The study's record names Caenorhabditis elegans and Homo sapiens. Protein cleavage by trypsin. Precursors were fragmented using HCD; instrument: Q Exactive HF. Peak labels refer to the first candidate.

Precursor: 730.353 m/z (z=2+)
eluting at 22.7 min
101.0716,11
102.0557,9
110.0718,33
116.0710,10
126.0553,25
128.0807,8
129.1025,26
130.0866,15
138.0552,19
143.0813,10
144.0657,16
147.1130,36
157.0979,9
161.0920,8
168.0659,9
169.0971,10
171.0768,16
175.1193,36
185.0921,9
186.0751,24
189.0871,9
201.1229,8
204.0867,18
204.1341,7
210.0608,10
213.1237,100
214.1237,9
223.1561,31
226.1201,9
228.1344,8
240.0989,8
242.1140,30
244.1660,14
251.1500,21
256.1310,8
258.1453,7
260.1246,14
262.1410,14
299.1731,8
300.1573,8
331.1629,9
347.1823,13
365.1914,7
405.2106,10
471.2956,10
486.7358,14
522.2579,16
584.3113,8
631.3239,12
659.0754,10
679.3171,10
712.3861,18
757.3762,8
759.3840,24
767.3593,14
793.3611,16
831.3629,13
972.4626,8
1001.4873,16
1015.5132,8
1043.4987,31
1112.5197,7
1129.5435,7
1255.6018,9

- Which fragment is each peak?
  147.11 (y1) | 471.30 (y5) | 631.32 (y6) | 759.38 (y8) | 1001.49 (y10) | 1129.54 (y11) | 189.09 (b2) | 260.12 (b3) | 331.16 (b4) | 129.10 (y1-H2O) | 130.09 (y1-NH3) | 1112.52 (y11-NH3) | 171.08 (b2-H2O) | 242.11 (b3-H2O) | 161.09 (a2) | 226.12 (int. GPA) | 101.07 (imm Q)

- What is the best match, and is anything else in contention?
  STAAQNQGAC(+57.02)GPAVK (confidence 0.99)

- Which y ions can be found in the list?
  y1, y5, y6, y8, y10 and y11.

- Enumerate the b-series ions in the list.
  b2, b3 and b4.

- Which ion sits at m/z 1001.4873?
  The signal at m/z 1001.4873 is annotated y10: the last 10 residues (NQGACGPAVK), charge 1+.